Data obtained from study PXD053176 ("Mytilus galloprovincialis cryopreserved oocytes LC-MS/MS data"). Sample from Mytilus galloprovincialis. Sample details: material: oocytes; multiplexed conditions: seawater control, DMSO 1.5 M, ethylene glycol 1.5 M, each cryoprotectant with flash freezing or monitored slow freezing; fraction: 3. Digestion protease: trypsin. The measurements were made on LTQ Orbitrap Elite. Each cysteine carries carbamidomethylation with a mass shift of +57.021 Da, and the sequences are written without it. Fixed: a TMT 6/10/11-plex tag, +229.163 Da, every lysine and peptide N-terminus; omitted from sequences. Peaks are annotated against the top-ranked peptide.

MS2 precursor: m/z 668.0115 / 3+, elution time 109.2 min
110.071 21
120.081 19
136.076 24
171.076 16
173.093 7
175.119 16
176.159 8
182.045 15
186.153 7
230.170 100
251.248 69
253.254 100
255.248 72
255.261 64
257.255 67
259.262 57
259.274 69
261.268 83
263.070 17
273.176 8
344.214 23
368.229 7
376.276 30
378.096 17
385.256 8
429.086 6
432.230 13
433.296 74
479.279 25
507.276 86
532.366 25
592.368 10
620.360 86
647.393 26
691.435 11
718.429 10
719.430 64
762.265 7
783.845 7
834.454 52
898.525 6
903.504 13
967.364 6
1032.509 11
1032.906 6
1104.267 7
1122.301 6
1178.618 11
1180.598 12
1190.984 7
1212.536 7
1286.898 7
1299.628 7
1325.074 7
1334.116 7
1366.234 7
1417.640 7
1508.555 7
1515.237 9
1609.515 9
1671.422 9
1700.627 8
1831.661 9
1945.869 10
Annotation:
- 230.170: tag ion
- 507.276: b2
- 620.360: b3
- 433.296: y2
- 719.430: b4
- 834.454: b5
- 376.276: y1
- 647.393: y4
- 532.366: y3
- 479.279: a2
- 136.076: Imm-Y
- 344.214: b1
- 378.096: DM[Oxidation]D internal
- 691.435: a4
- 592.368: a3
- 718.429: y5
Potential peptides:
* NYLVDM[Oxidation]DSTADVGK: 0.99
Formula: C80[13C]8H142N18[15N]2O30S
Share of listed intensity explained: 41%
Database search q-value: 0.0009
Taxon: Mytilus galloprovincialis